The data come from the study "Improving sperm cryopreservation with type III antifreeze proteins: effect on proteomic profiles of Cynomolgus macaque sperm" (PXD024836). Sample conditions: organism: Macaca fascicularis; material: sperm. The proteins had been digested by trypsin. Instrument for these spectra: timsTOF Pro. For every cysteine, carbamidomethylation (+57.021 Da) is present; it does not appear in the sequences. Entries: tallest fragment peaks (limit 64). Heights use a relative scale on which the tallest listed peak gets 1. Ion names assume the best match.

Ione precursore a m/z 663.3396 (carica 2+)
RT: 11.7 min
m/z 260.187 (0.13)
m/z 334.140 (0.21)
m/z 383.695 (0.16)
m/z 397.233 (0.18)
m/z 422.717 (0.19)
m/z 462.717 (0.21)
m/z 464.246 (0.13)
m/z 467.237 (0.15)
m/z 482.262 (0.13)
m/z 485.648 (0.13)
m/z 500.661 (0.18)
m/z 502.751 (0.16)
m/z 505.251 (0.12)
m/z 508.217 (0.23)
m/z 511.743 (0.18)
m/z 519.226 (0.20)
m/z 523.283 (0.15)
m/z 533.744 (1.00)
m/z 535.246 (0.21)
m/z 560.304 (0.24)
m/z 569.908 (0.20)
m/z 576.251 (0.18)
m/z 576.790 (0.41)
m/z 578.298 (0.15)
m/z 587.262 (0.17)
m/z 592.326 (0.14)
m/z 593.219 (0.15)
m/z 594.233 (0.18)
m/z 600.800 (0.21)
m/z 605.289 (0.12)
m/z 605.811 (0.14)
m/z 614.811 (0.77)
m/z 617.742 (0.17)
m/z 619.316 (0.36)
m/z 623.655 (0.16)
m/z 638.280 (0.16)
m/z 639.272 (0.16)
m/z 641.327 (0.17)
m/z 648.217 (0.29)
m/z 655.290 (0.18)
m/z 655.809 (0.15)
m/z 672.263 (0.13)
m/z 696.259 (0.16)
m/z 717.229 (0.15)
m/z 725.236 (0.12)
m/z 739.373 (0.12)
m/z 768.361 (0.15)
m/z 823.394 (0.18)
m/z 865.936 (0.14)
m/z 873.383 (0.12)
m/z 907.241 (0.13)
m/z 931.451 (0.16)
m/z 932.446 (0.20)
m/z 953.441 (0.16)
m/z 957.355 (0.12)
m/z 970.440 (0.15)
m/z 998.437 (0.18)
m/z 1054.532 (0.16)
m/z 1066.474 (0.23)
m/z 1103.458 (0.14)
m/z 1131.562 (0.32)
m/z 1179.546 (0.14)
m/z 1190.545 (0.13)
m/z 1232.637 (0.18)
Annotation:
560.304,y5
422.717,y7²⁺
931.451,y8
1131.562,y10
614.811,y11²⁺
482.262,b5
619.316,b6
383.695,b7²⁺
823.394,b8
1066.474,b10
533.744,b10²⁺
1179.546,b11
605.811,y11-H2O²⁺
464.246,b5-H2O
Shortlist:
  PPSISHFGENIK (99%)
Precursor mass error: -9.7 ppm; Bond coverage: 9 of 11; Observed mass: 1324.665 Da; Cleavage: one end was not made by the enzyme; Residues whose order the peaks leave open: S3-I4, E9-N10